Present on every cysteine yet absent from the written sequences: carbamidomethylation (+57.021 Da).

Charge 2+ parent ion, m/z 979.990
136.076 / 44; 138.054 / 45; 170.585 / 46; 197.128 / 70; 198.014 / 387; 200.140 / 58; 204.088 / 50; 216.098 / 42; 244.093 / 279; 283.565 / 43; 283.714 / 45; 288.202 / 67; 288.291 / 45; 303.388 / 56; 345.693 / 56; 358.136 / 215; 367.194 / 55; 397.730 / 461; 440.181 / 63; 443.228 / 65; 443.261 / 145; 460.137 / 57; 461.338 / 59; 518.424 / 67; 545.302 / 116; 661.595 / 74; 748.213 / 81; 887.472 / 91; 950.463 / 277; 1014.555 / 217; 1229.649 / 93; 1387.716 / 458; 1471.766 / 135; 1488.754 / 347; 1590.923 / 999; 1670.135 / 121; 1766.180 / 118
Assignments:
a2	216.098
b2	244.093
y2	288.202
b3	358.136
y4	545.302
y8	1014.555
y10	1229.649
y12	1387.716
y13	1488.754
Ranking:
1. DQNITGTTNNELIQELR (prob. 99%)
Monoisotopic mass: 1957.9705 Da
Matched intensity: 32%
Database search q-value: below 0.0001
Precursor neutral mass: 1957.965 Da
Order not fixed by the main ion series: D1-Q2, G6-T7, T8-N9, N10-I13, Q14-E15, L16-R17

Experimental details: The analysed material came from Schistosoma mansoni. Recorded for this sample: material: esophageal fragment of adult worm; time: adult, 45 days after mouse infection. Proteins were proteolysed with trypsin. The peptides were measured on Q Exactive HF.